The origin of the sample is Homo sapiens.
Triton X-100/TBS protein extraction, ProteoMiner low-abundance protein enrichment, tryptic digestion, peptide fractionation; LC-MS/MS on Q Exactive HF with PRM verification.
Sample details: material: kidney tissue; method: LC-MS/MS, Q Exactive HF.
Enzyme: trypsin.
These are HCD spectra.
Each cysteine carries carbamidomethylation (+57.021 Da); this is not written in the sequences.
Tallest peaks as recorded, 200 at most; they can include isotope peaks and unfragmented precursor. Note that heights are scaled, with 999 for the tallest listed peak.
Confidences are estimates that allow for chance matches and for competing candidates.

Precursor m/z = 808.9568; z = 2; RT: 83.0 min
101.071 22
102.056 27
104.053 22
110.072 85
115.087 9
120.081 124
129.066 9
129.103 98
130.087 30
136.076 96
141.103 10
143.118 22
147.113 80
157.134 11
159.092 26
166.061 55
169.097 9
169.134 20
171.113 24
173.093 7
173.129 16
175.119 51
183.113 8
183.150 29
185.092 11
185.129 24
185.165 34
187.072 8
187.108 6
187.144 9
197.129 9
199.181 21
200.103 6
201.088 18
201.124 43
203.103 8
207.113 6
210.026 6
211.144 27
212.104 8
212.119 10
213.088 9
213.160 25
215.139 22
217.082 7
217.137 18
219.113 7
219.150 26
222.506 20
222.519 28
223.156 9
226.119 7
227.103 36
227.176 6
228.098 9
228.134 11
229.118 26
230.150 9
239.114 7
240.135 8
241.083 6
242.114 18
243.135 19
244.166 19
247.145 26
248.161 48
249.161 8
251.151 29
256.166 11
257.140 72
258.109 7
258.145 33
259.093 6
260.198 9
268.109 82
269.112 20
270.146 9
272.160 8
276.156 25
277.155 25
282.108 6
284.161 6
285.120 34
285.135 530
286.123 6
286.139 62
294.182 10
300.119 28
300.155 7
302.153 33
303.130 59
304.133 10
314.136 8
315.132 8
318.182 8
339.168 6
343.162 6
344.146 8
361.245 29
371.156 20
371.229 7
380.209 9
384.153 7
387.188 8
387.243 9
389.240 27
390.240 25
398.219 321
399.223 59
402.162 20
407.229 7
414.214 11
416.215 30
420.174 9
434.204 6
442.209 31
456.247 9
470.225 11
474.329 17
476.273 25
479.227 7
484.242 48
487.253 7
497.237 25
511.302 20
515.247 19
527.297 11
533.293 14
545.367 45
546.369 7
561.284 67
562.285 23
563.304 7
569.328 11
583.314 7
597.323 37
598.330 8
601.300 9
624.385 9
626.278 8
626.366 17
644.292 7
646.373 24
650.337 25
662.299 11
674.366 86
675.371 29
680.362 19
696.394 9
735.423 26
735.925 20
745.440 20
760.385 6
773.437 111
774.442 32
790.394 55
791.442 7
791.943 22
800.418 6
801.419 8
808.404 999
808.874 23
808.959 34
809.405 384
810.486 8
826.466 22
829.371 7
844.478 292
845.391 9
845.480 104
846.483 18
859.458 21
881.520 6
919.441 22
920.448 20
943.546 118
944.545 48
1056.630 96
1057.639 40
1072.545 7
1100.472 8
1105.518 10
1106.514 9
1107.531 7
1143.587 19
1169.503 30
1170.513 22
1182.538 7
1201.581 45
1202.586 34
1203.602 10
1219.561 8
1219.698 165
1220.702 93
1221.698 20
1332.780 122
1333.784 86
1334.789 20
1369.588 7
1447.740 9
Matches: {"FHLYLVPSDALLTK": "very high, 99%"}
Mods: none | Theoretical neutral mass: 1615.8974 Da | Precursor error: +1.0 ppm | Bonds covered: 11 of 13 | Protein match: Caspase recruitment domain-containing protein 8 (CARD8, Q9Y2G2) | Location: 332-345 | Species: Homo sapiens | Measured neutral mass: 1615.899 Da
Labelled peaks: 285.135 is b2, 398.219 is b3, 844.478 is y8, 1219.698 is y11, 120.081 is F immonium, 1332.780 is y12, 943.546 is y9, 773.437 is b6, 845.480 is y8 13C, 129.103 is y1-H2O, 136.076 is Y immonium, 1056.630 is y10, 1220.702 is y11 13C, 674.366 is b5, 1333.784 is y12 13C, 110.072 is H immonium, 147.113 is y1, 257.140 is a2, 561.284 is b4, 286.139 is b2 13C, 399.223 is b3 13C, 248.161 is y2, 484.242 is PSDAL internal, 944.545 is y9 13C, 545.367 is y5, 1057.639 is y10 13C, 597.323 is PSDALL internal, 808.959 is precursor^2+, 185.165 is LV-CO internal, 774.442 is b6 13C, 130.087 is y1-NH3, 675.371 is b5 13C, 251.151 is HL internal, 361.245 is y3, 300.119 is PSD internal, 735.423 is y13^2+, 277.155 is LY internal, 213.160 is LV internal, 390.240 is LYL internal, 646.373 is a5, 185.129 is AL internal, 562.285 is b4 13C, 215.139 is LT internal, 826.466 is y8-H2O, 199.181 is LL-CO internal, 745.440 is a6, 1221.698 is y11 13C2, 169.134 is VP-CO internal, 371.156 is PSDA internal, 735.925 is y13^2+ 13C, 1334.789 is y12 13C2, 1143.587 is b10, 846.483 is y8 13C2, 474.329 is y4, 527.297 is HLYL internal, 414.214 is HLY internal, 185.092 is PS internal, 157.134 is AL-CO internal, 197.129 is VP internal, 223.156 is HL-CO internal, 187.144 is LT-CO internal, 380.209 is b3-H2O, 230.150 is y2-H2O, 387.188 is SDAL internal, 598.330 is PSDALL internal 13C, 249.161 is LY-CO internal, 187.072 is DA internal, 1072.545 is b9, 546.369 is y5 13C, 300.155 is DAL internal, 284.161 is VPS internal, 227.176 is LL internal, 282.108 is PSD-H2O internal